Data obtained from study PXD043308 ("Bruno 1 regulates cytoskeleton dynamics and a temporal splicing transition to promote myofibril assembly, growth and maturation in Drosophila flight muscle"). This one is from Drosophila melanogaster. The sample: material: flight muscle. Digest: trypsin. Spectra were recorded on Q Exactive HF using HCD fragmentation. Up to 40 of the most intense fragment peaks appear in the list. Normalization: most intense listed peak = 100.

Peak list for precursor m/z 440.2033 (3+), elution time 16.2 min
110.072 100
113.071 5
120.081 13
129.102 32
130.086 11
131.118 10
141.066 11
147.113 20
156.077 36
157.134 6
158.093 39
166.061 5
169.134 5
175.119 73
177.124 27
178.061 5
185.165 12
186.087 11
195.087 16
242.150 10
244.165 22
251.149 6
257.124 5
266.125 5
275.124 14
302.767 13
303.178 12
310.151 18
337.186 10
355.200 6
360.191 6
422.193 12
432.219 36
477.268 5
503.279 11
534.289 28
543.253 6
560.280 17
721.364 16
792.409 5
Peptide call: NAGHM[+15.9949]APHDQPK
ID confidence: high, 90%
PTMs: oxidation on M5 | Chemical formula: C54H83N19O18S | Monoisotopic mass: 1317.5884 Da | Cleavages seen: 5 of 11 | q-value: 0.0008 | From protein: Carboxypeptidase (anon-WO02059370.13, Q9VDT5) | Location: 457-468 | Neutral mass: 1317.588 Da
Explained peaks: 110.072 -> imm. H, 129.102 -> y1-H2O, 130.086 -> y1-NH3, 147.113 -> y1, 158.093 -> a2, 186.087 -> b2, 244.165 -> y2, 266.125 -> internal-AGH, 355.200 -> y3-NH3, 721.364 -> y6, 792.409 -> y7